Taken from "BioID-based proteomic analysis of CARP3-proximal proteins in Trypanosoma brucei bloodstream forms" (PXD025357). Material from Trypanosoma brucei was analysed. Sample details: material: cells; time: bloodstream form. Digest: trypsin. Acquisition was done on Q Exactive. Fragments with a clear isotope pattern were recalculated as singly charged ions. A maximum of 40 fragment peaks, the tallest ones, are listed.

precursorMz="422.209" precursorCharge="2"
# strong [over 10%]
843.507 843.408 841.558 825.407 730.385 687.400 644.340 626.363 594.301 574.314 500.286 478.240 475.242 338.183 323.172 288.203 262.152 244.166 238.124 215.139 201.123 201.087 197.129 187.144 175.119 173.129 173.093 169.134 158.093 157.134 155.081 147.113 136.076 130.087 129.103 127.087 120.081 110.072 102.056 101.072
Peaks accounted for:
175.119 y1
338.183 y2
475.242 y3
574.314 y4
158.093 y1-NH3
843.408 precursor
101.072 Q immonium
110.072 H immonium
136.076 Y immonium
Candidate peptides:
1) (-17.03)-QGTVHYR: 98%
Molecular formula: C37H54N12O11
Monoisotopic mass: 842.4035 Da
Explained intensity: 37%
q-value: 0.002
From protein: Thioredoxin, putative (Tb04.1H19.870, Q584E2)
Protein positions: 374-380
Order not shown by the fragments: Q1-T3